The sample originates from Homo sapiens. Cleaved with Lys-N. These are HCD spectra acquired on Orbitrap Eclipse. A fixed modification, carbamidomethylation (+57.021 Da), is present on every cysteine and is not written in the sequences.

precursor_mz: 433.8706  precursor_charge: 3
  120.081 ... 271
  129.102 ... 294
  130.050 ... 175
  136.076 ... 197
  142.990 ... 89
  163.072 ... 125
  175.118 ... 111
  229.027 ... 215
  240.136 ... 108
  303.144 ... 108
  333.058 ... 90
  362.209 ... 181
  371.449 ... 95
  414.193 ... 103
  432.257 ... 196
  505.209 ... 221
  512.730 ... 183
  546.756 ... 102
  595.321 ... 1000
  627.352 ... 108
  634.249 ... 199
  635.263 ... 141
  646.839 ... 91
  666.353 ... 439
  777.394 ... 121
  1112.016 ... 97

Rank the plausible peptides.
1) KESCEAYRLSG (prob. 99%)

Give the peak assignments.
136.076 → imm(Y)
163.072 → y2+
240.136 → b2-H2O+
432.257 → y4+
505.209 → b4+
512.730 → b8++
595.321 → y5+
634.249 → b5+
666.353 → y6+
777.394 → y7-H2O+

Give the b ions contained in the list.
b4, b5 and b8.

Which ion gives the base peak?
m/z 595.321 is identified as y5+, representing the last 5 residues (YRLSG), charge 1+.

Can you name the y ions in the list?
y2, y4, y5 and y6.

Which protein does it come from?
Contactin-associated protein 1 (CNTNAP1, P78357), residues 582 to 592.